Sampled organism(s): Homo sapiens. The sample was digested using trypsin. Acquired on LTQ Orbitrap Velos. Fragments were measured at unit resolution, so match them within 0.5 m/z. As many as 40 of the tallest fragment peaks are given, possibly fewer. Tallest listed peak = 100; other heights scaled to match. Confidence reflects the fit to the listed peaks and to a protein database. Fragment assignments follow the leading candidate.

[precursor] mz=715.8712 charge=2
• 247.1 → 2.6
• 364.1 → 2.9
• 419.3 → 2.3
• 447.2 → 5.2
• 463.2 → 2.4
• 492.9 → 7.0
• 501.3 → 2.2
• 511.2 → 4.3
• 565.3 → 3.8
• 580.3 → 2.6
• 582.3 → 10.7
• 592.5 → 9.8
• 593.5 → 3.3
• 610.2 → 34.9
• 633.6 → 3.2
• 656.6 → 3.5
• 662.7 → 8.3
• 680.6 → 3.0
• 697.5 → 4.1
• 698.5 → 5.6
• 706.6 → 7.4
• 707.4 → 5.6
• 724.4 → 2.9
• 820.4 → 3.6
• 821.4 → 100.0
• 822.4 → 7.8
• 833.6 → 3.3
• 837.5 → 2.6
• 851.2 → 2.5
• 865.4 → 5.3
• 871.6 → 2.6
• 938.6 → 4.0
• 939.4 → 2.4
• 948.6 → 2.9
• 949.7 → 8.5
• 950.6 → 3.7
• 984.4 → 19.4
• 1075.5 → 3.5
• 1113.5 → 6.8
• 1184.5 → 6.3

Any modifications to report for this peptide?
Yes; a heavy SILAC label on R13.

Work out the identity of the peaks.
y5 at 580.3 | y7 +GS at 724.4 | y8 +P at 821.4 | y9 +Y at 984.4 | y9^2+ at 492.9 | y10 +E at 1113.5 | y11 +A at 1184.5 | y11^2+ at 592.5 | b2 +VF at 247.1 | b4 +AE at 447.2 | b5 +Y at 610.2 | b8 +PGS at 851.2 | a4 at 419.3 | a5 at 582.3 | y8 M+1 at 822.4

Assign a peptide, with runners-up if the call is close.
#1 VFAEYPGSSAQLR[+6.0201]	99%

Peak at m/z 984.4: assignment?
m/z 984.4: y9, the last 9 residues (YPGSSAQLR), charge 1+.

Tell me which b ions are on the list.
b2, b4, b5 and b8.